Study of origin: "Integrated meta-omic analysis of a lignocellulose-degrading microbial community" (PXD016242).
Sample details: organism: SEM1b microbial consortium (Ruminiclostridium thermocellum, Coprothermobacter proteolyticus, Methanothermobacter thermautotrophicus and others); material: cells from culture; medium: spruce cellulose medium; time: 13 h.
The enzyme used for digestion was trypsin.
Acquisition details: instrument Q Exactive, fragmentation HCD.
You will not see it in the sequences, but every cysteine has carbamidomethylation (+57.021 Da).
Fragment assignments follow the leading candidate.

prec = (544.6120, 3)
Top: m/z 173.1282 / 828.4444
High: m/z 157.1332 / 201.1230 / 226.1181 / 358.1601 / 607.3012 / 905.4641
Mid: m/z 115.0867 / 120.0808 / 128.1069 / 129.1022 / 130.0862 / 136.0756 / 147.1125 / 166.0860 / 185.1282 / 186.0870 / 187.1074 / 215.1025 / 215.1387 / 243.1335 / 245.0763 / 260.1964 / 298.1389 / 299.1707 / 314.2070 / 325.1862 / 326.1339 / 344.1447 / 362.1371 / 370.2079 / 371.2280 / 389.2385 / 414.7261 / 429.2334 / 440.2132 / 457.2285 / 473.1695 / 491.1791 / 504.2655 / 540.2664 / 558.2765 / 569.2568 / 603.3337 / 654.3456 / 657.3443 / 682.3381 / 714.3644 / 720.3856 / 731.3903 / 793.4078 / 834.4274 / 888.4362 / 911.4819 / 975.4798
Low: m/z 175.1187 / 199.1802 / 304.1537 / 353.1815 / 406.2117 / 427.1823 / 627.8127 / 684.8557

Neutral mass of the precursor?
1630.814 Da, where the mass equals 3 times (m/z − 1.00728).

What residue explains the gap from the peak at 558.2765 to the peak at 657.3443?
Spacing 99.0678 -> valine (V), residue mass 99.0684.

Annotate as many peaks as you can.
147.1125 y(1) | 260.1964 y(2) | 389.2385 y(3) | 504.2655 y(4) | 603.3337 y(5) | 731.3903 y(6) | 828.4444 y(7) | 414.7261 y(7)(2+) | 975.4798 y(8) | 440.2132 y(11)(3+) | 201.1230 b(2) | 314.2070 b(3) | 558.2765 b(5) | 657.3443 b(6) | 129.1022 y(1)-18 | 130.0862 y(1)-17 | 371.2280 y(3)-18 | 714.3644 y(6)-17 | 406.2117 y(7)-17(2+) | 911.4819 y(8)-64 | 540.2664 b(5)-18 | 173.1282 a(2) | 187.1074 int(DV-28) | 215.1025 int(DV) | 215.1387 int(IE-28) | 226.1181 int(PQ) | 243.1335 int(IE) | 245.0763 int(ED) | 325.1862 int(PQV) | 326.1339 int(EDV-18) | 344.1447 int(EDV) | 358.1601 int(IED) | 362.1371 int(DVM(ox)) | 457.2285 int(IEDV) | 491.1791 int(EDVM(ox)) | 569.2568 int(PQVDE) | 682.3381 int(PQVDEL)

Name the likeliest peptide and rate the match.
SLIEDVM(ox)PQVDELK (confidence 99%)